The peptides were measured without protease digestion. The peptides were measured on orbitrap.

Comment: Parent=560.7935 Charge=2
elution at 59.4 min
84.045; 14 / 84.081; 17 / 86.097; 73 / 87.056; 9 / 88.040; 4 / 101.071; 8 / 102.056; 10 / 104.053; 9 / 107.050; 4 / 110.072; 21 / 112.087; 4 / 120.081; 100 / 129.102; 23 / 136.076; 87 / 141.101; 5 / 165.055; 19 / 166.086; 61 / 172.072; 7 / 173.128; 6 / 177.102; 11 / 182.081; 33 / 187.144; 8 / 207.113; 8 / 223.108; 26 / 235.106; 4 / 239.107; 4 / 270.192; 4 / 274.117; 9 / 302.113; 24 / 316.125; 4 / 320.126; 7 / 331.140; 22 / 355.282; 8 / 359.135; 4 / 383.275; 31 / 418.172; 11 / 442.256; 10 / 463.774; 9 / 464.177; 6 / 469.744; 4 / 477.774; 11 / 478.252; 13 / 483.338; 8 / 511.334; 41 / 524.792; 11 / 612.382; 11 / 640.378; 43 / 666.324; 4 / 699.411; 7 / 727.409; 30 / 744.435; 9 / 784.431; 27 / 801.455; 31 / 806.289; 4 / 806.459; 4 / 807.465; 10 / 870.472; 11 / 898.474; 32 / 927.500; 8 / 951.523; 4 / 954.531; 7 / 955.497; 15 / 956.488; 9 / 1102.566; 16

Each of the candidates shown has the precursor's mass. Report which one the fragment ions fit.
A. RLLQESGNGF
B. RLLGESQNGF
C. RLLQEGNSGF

Selected: A, RLLQESGNGF.

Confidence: 0.99
Peaks accounted for:
immonium E-H2O	84.05
immonium L/I	86.10
immonium N	87.06
immonium Q	101.07
immonium E	102.06
immonium R-NH3	112.09
immonium F	120.08
y1	166.09
internal GN	172.07
y2	223.11
b2	270.19
internal SGNG	316.13
y3-NH3	320.13
a3	355.28
b3	383.28
y5-NH3	464.18
b9^2	478.25
a4	483.34
b4	511.33
a5	612.38
b5	640.38
a6	699.41
b6	727.41
b7	784.43
b8	898.47
a9	927.50
b9	955.50